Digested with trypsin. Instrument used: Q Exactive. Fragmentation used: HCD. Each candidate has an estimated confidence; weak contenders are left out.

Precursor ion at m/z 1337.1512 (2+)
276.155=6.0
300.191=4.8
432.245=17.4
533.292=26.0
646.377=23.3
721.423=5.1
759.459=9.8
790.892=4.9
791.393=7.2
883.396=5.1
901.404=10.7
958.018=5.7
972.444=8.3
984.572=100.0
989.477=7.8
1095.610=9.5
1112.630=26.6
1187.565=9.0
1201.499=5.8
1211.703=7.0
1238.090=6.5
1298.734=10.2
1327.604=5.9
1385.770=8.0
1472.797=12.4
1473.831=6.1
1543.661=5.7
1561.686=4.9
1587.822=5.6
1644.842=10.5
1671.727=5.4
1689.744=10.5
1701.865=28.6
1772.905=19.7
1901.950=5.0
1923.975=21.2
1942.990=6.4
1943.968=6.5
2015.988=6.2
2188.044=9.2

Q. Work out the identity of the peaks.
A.
276.155	y2 +EK
432.245	y4 +GV
533.292	y5 +T
646.377	y6 +L
759.459	y7 +L
984.572	y9 +PQ
1112.630	y10 +Q
1211.703	y11 +V
1298.734	y12 +S
1385.770	y13 +S
1472.797	y14 +S
1587.822	y15 +D
1644.842	y16 +G
1701.865	y17 +G
1772.905	y18 +A
1901.950	y19 +E
2015.988	y20 +N
2188.044	y22 +GD
1187.565	y23^2 +W
1238.090	y24^2 +T
300.191	b3 +VVT
901.404	b8
972.444	b9 +A
1201.499	b12 +GGD
1561.686	b16
1689.744	b17 +Q
1095.610	y10-NH3
883.396	b8-H2O
1543.661	b16-H2O
1671.727	b17-H2O

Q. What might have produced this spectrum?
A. VVTWGDNEAGGDSSSVQPQLLTGVEK (99%)

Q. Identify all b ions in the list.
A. b3, b8, b9, b12, b16 and b17.

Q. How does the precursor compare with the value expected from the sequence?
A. The calculated m/z comes out at 1337.1538, for an error of -1.9 ppm.

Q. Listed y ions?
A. y2, y4, y5, y6, y7, y9, y10, y11, y12, y13, y14, y15, y16, y17, y18, y19, y20, y22, y23 and y24.

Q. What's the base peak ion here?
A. m/z 984.572, ion y9, the last 9 residues (PQLLTGVEK), charge 1+.